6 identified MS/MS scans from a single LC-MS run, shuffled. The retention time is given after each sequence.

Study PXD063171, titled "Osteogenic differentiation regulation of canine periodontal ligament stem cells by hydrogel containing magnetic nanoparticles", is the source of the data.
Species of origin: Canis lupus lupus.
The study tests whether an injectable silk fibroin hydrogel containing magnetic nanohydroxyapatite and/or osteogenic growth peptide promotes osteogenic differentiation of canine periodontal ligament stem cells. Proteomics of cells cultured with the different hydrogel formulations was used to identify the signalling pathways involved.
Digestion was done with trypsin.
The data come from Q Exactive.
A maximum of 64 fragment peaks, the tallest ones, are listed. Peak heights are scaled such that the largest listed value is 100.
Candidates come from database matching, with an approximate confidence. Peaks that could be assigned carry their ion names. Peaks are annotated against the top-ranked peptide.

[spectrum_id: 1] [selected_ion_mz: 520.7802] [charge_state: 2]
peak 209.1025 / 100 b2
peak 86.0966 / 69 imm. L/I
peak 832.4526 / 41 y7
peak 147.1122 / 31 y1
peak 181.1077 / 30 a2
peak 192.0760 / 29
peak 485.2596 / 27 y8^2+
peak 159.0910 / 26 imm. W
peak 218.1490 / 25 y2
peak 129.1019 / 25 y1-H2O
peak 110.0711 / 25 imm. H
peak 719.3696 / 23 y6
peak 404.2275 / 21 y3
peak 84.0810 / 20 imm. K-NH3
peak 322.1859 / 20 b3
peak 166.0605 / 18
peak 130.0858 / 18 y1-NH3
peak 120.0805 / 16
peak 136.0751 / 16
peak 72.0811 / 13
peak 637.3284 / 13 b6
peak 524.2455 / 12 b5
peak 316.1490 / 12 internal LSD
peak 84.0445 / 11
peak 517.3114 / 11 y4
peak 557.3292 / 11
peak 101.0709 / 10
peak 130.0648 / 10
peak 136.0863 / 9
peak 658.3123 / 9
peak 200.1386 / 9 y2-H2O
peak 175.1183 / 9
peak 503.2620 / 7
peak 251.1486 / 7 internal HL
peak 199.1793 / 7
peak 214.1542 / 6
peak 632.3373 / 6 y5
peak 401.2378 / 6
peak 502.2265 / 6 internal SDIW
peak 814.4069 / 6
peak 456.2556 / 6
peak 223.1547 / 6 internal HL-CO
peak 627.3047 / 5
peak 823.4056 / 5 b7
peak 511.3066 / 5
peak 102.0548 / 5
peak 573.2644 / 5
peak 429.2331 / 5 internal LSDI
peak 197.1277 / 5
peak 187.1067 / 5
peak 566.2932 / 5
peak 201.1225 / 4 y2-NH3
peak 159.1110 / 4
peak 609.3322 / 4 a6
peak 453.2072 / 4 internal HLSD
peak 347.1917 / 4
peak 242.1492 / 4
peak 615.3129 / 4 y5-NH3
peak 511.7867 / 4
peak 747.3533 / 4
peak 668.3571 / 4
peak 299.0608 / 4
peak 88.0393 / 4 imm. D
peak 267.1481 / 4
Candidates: {"AHLSDIWAK": "99%"}
Elution time: 14.6 minutes

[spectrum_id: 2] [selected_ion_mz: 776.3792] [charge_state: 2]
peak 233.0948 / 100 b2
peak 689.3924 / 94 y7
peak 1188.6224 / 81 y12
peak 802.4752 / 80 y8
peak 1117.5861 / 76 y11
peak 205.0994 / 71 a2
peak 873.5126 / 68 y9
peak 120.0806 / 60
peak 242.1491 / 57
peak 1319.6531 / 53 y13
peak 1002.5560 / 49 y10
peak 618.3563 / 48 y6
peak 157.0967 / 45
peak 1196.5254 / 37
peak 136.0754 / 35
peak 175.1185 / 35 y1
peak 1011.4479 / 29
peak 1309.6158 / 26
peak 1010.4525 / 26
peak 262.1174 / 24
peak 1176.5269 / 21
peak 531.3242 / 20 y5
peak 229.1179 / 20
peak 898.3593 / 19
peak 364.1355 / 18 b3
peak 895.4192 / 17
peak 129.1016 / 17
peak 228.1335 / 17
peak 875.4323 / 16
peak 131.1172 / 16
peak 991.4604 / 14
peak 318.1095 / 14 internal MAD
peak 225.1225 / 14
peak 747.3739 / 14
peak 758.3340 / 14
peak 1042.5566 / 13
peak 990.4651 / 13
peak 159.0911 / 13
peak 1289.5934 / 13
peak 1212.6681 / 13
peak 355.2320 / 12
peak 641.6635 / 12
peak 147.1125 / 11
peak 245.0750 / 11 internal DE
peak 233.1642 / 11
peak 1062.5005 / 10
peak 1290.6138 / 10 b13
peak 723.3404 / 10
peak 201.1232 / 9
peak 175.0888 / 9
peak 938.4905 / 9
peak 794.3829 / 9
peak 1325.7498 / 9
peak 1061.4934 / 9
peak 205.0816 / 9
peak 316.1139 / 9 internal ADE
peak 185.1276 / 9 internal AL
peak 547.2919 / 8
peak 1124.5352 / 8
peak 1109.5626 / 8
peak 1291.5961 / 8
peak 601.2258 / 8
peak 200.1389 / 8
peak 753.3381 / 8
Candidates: {"TMMADEALASGLVSR": "99%"}
Apparently also in the isolation window: LQIWDTAGQESFR, 2+, precursor 775.89. Ions: 242.1491 (b2) | 355.2320 (b3) | 723.3404 (y6) | 794.3829 (y7) | 895.4192 (y8) | 1010.4525 (y9) | 1196.5254 (y10) | 1309.6158 (y11)
Elution time: 30.5 minutes

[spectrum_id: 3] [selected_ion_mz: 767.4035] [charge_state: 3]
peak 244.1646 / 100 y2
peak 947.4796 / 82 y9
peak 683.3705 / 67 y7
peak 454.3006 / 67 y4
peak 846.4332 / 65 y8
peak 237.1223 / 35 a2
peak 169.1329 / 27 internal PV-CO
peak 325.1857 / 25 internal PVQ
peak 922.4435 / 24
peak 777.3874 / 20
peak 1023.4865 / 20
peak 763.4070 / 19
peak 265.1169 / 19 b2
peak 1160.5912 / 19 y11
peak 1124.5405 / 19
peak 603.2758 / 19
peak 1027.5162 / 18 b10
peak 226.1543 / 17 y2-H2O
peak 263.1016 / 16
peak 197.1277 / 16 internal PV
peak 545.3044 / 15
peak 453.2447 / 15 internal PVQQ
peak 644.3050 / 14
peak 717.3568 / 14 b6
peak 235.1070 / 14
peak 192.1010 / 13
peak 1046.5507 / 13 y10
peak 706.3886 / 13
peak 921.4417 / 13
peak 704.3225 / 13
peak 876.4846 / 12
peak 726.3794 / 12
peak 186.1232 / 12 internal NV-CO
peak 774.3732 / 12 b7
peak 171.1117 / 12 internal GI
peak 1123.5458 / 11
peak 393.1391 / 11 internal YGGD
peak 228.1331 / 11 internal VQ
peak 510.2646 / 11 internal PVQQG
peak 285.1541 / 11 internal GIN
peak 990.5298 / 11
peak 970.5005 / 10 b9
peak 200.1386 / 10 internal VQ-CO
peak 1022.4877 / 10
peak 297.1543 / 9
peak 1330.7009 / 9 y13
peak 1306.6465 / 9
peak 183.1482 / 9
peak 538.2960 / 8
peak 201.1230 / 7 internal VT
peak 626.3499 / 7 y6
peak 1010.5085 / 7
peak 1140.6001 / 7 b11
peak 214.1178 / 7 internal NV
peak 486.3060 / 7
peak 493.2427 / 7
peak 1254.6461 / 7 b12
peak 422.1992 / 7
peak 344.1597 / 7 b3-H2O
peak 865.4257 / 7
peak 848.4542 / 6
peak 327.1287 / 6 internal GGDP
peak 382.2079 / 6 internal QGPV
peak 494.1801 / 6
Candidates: {"YTPVQQGPVGINVTYGGDPIPK": "99%"}
Elution time: 33.9 minutes

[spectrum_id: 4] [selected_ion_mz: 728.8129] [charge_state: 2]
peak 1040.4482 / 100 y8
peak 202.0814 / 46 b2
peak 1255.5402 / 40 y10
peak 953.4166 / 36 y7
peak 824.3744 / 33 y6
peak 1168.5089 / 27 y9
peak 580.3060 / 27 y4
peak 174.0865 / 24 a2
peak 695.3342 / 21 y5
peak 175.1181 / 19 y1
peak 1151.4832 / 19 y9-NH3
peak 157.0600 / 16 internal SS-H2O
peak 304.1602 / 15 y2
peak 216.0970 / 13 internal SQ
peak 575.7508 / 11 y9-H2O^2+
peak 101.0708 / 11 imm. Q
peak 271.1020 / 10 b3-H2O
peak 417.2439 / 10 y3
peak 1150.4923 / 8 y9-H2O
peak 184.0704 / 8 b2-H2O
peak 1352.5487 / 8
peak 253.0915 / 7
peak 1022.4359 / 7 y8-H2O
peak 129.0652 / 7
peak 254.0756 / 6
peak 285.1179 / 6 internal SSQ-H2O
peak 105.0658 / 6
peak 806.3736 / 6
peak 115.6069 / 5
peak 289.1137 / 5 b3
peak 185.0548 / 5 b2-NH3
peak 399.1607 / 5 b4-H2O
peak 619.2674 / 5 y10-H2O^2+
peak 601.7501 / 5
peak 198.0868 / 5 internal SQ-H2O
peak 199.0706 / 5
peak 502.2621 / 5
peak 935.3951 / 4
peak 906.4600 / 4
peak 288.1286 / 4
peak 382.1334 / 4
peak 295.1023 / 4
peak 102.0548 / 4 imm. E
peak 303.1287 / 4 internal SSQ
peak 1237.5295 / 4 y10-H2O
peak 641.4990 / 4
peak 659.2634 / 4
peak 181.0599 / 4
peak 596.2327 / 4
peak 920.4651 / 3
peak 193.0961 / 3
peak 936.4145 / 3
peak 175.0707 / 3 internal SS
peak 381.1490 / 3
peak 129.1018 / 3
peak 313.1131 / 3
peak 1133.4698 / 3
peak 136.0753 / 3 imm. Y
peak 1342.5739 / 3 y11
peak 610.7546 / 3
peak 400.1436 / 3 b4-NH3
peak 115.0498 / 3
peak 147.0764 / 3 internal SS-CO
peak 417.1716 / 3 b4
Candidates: {"NSSQSEEDYIER": "99%"}
Elution time: 11.2 minutes

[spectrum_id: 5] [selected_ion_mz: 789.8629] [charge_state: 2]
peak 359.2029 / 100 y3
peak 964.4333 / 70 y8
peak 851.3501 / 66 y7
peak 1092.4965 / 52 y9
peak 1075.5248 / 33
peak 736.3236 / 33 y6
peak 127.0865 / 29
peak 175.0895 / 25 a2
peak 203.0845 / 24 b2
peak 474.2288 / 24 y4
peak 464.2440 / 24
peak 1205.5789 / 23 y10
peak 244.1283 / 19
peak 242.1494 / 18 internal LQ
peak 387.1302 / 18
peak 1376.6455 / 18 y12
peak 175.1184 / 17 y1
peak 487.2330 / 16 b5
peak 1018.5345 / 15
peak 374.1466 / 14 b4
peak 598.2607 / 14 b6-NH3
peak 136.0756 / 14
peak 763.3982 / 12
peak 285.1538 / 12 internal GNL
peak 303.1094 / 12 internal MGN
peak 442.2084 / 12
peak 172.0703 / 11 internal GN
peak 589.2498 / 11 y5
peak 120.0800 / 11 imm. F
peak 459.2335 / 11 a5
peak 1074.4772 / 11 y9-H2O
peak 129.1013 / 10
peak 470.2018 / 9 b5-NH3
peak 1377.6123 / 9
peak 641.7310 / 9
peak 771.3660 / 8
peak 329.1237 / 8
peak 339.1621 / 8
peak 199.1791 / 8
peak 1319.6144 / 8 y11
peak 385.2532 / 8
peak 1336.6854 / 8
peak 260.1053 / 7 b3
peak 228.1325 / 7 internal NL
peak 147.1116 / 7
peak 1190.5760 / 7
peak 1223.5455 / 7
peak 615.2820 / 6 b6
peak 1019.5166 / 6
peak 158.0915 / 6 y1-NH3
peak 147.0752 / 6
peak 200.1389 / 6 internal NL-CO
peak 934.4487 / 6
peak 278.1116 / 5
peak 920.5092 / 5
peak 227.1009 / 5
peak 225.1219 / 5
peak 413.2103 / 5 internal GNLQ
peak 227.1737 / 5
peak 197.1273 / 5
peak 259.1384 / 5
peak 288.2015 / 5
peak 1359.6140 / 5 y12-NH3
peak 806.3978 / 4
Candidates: {"AMGNLQIDFDDPSR": "99%"}
Elution time: 29.6 minutes

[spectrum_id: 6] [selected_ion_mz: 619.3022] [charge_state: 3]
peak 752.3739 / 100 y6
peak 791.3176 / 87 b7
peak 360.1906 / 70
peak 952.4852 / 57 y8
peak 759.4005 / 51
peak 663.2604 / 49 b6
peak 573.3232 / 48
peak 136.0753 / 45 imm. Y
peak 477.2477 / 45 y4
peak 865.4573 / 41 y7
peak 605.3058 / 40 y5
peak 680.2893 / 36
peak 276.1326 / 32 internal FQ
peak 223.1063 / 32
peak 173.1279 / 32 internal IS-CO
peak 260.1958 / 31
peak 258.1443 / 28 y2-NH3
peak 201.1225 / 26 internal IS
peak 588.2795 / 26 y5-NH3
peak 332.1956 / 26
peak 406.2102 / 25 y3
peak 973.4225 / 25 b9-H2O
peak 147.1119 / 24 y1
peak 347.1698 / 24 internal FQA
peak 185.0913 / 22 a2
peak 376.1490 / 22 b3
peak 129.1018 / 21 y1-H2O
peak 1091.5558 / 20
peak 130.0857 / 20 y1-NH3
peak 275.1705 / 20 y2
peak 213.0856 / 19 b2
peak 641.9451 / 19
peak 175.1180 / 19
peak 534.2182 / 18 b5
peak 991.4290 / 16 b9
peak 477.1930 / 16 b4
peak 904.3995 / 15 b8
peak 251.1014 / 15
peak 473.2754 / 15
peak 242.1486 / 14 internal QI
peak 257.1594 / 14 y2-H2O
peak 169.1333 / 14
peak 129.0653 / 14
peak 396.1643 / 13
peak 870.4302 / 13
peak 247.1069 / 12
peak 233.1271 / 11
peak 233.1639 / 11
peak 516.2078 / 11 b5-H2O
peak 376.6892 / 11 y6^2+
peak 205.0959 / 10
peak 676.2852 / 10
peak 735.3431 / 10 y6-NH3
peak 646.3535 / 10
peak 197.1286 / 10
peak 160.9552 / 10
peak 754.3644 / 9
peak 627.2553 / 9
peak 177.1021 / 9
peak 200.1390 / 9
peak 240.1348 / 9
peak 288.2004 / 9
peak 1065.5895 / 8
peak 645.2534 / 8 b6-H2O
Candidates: {"DPYTGEQISLFQAMQK": "95%"}
Elution time: 47.3 minutes